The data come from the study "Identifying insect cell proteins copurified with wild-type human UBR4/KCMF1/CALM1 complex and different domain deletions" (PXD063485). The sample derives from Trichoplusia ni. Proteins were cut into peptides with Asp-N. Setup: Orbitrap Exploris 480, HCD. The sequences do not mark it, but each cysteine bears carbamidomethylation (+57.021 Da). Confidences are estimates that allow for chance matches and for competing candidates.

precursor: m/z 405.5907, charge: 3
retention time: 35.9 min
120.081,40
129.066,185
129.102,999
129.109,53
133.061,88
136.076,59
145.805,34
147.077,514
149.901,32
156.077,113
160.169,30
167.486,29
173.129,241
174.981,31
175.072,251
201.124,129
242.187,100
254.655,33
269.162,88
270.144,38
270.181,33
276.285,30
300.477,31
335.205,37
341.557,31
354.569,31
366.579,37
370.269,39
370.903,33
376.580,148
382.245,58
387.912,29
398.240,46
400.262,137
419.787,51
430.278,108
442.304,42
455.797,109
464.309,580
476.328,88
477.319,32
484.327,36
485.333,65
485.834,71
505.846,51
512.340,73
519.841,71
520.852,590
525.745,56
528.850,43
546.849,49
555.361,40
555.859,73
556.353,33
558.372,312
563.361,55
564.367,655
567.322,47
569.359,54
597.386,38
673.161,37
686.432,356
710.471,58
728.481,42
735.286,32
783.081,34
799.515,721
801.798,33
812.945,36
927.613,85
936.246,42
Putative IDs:
- SSLKLQKRLAA (very high, 99%)
Modifications: none; Elemental formula: C53H99N17O15; Precursor error: -0.3 ppm; Explained intensity: 62%; Cleavages seen: 8 of 10; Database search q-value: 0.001; Protein: Ribosomal protein L19 (LOC113496638, A0A7E5VTX2); Protein positions: 2-12; Organism: Trichoplusia ni; Observed mass: 1213.750 Da; Peptide ends: one end was not made by the enzyme; Order not fixed by the main ion series: R8-A10
Ions assigned: 430.278: y_4, 558.372: y_5, 686.432: y_6, 799.515: y_7, 400.262: y_7 2+, 927.613: y_8, 464.309: y_8 2+, 520.852: y_9 2+, 564.367: y_10 2+, 376.580: y_10 3+, 175.072: b_2, 563.361: b_10 2+, 335.205: y_6-NH3 2+, 455.797: y_8-NH3 2+, 512.340: y_9-NH3 2+, 555.361: y_10-H2O 2+, 555.859: y_10-NH3 2+, 270.144: b_3-H2O, 398.240: b_4-H2O, 147.077: a_2, 173.129: SL-CO internal, 201.124: SL internal, 242.187: LK internal, 442.304: SLKL internal